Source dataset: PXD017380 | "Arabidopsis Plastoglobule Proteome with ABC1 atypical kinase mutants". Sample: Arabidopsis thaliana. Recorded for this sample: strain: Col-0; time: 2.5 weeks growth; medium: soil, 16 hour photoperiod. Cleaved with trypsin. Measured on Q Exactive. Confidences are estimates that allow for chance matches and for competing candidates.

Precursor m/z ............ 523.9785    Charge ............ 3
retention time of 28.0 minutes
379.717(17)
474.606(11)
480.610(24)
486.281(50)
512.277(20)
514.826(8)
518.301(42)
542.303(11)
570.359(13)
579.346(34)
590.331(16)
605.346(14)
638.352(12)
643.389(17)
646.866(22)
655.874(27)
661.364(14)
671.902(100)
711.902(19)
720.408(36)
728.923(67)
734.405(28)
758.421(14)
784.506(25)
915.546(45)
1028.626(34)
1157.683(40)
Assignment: LNGKEIMGRPITLK (99%)
Elemental formula: C69H124N20O19S | Calculated mass: 1568.9072 Da | Error: +4.1 ppm | Matched intensity: 77% | Bond coverage: 9 of 13 | Neutral mass: 1568.914 Da | Residues whose order the peaks leave open: G8-I11, L13-K14
Assignments:
379.717(17) ?
474.606(11) ?
480.610(24) ?
486.281(50) y13+++
512.277(20) ?
514.826(8) y9++
518.301(42) prec-NH3+++
542.303(11) b5+
570.359(13) ?
579.346(34) y10++
590.331(16) ?
605.346(14) b11++
638.352(12) b6-NH3+
643.389(17) y11++
646.866(22) b12-H2O++
655.874(27) b12++
661.364(14) ?
671.902(100) y12++
711.902(19) ?
720.408(36) y13-NH3++
728.923(67) y13++
734.405(28) ?
758.421(14) ?
784.506(25) y7+
915.546(45) y8+
1028.626(34) y9+
1157.683(40) y10+